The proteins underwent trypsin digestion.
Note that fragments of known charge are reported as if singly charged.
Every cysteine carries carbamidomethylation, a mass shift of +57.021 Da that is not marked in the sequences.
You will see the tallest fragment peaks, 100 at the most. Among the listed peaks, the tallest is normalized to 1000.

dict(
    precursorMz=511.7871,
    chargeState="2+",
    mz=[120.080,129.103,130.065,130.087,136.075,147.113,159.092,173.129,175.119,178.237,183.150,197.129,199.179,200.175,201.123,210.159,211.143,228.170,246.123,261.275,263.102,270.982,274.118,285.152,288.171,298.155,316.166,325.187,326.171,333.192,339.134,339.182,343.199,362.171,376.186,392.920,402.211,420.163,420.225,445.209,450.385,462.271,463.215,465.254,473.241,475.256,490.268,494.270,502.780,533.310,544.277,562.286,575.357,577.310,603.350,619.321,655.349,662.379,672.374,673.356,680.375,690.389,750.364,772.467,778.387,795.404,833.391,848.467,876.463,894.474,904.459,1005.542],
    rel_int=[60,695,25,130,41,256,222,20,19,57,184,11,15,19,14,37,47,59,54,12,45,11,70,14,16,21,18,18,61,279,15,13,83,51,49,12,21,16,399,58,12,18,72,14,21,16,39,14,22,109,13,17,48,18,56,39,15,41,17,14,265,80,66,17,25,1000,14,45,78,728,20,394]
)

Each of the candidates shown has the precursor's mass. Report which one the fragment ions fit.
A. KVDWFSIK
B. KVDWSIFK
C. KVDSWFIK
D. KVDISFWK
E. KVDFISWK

Final answer: E, KVDFISWK.

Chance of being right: 0.99
What each peak is:
120.08 imm F
129.10 y1-H2O
130.09 y1-NH3
147.11 y1
159.09 imm W
173.13 internal-IS-CO
200.18 a2
201.12 internal-IS
210.16 b2-H2O
211.14 b2-NH3
228.17 b2
246.12 internal-SW-CO
263.10 internal-DF
274.12 internal-SW
316.17 y2-NH3
325.19 b3-H2O
326.17 b3-NH3
333.19 y2
343.20 b3
362.17 internal-VDF
376.19 internal-DFI
402.21 y3-H2O
420.23 y3
462.27 a4
473.24 b4-NH3
475.26 internal-VDFI
490.27 b4
502.78 parent-H2O 2+
533.31 y4
575.36 a5
603.35 b5
672.37 b6-H2O
673.36 b6-NH3
680.38 y5
690.39 b6
795.40 y6
848.47 a7
876.46 b7
894.47 y7